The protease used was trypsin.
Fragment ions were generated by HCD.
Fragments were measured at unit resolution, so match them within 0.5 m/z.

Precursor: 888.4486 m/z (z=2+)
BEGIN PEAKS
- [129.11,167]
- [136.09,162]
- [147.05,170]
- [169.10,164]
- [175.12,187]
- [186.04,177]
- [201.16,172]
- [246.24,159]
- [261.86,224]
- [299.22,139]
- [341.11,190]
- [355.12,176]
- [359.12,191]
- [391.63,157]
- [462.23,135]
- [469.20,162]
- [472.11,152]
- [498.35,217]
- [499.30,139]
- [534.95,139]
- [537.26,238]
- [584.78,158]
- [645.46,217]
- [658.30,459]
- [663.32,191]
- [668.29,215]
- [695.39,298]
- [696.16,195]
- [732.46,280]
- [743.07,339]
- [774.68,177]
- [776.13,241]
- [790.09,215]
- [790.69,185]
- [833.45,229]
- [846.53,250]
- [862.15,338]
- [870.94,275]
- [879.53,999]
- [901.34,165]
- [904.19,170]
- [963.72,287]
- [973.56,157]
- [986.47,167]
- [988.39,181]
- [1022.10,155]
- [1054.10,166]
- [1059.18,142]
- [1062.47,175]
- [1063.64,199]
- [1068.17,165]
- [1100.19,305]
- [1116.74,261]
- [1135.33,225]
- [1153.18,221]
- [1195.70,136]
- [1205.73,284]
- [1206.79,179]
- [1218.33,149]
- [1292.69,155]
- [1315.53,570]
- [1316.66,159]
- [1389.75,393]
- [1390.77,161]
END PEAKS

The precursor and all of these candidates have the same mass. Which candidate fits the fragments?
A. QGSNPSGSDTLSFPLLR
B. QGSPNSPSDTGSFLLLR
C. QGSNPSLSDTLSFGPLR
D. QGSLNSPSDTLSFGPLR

Answer: A, QGSNPSGSDTLSFPLLR.

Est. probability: 0.99
Identified fragments:
- b2-NH3, 169.10
- y1, 175.12
- b2, 186.04
- a4, 359.12
- y4, 498.35
- y5, 645.46
- y13++, 695.39
- y6, 732.46
- precursor-H2O++, 879.53
- y11, 1205.73
- y11 isotope, 1206.79
- y12, 1292.69
- y13, 1389.75
- y13 isotope, 1390.77